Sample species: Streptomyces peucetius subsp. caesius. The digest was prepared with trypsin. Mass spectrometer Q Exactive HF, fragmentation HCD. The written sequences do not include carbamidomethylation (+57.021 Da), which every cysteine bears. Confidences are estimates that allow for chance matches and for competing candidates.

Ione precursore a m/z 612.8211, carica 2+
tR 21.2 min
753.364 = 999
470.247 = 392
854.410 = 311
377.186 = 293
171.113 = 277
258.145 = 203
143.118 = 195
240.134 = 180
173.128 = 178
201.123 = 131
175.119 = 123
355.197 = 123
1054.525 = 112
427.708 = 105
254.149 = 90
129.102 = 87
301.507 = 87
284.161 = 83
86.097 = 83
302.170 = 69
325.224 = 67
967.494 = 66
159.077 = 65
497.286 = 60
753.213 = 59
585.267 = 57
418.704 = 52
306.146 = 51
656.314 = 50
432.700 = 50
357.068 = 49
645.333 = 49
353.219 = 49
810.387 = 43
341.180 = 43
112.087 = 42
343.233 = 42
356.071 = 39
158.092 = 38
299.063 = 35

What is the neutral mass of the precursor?
Neutral mass = 2 × (m/z − 1.00728) = 1223.628 Da.

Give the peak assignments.
175.119 -> y1, 470.247 -> y4, 585.267 -> y5, 656.314 -> y6, 753.364 -> y7, 377.186 -> y7 2+, 854.410 -> y8, 427.708 -> y8 2+, 967.494 -> y9, 1054.525 -> y10, 171.113 -> b2, 258.145 -> b3, 158.092 -> y1-NH3, 418.704 -> y8-H2O 2+, 240.134 -> b3-H2O, 353.219 -> b4-H2O, 143.118 -> a2, 159.077 -> int(AS), 173.128 -> int(SL-CO), 201.123 -> int(SL), 284.161 -> int(SLT-H2O), 302.170 -> int(SLT), 86.097 -> imm. L/I, 112.087 -> imm. R-NH3

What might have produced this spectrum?
VASLTPADHASR
Confidence in the match: very high, 99%

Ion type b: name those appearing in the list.
b2 and b3.

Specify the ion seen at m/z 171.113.
For m/z 171.113, the assignment is b2: the first 2 residues (VA), charge 1+.